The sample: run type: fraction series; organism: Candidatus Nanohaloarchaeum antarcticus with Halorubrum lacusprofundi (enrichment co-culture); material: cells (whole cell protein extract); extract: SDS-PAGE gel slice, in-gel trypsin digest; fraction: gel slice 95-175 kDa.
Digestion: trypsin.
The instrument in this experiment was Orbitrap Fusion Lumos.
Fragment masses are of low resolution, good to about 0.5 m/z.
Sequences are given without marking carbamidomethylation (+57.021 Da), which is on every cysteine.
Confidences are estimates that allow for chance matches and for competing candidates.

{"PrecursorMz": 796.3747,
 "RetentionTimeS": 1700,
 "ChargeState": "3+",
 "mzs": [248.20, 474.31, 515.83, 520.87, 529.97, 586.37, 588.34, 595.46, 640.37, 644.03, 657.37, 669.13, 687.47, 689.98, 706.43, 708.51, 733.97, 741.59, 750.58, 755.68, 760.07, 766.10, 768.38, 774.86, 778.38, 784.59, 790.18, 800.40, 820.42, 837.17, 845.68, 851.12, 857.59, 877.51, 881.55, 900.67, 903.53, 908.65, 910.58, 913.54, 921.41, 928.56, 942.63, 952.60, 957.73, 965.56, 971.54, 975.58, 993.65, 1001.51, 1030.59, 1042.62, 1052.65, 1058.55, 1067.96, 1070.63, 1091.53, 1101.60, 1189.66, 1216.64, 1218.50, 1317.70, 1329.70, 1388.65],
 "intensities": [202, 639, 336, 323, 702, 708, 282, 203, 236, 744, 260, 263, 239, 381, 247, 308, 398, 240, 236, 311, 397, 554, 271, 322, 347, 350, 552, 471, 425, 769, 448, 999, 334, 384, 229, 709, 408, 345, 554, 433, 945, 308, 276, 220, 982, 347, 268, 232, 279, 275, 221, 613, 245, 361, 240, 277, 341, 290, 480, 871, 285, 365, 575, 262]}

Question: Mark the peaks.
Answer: 248.20 y2 +TK, 474.31 y4 +PE, 588.34 y5 +N, 687.47 y6 +V, 800.40 y7 +L, 857.59 y8 +G, 1101.60 y10 +ED, 1216.64 y11 +D, 1329.70 y12 +L, 733.97 y13 2+ +H, 784.59 y14 2+ +T, 657.37 b7, 820.42 b8 +Y, 921.41 b9 +T, 1058.55 b10 +H, 644.03 b12 2+ +LD, 708.51 b13 2+ +E, 766.10 b14 2+ +D, 851.12 b16 2+ +GL, 900.67 b17 2+ +V, 957.73 b18 2+ +N, 1070.63 b20 2+ +PE, 1030.59 a10, 529.97 b10 2+ or b15 3+, 586.37 b11 2+ or b6

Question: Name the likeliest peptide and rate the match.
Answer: GARGEDAYTHLDEDGLVNPETK
Chance of being right: 0.99

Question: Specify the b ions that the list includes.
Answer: b7, b8, b9, b10, b12, b13, b14, b16, b17, b18 and b20.

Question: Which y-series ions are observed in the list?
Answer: y2, y4, y5, y6, y7, y8, y10, y11, y12, y13 and y14.

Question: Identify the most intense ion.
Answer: What appears at m/z 851.12 is b16 2+, namely the first 16 residues (GARGEDAYTHLDEDGL), charge 2+.

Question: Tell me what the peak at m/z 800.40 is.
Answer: The ion at m/z 800.40 is y7, corresponding to the last 7 residues (LVNPETK), charge 1+.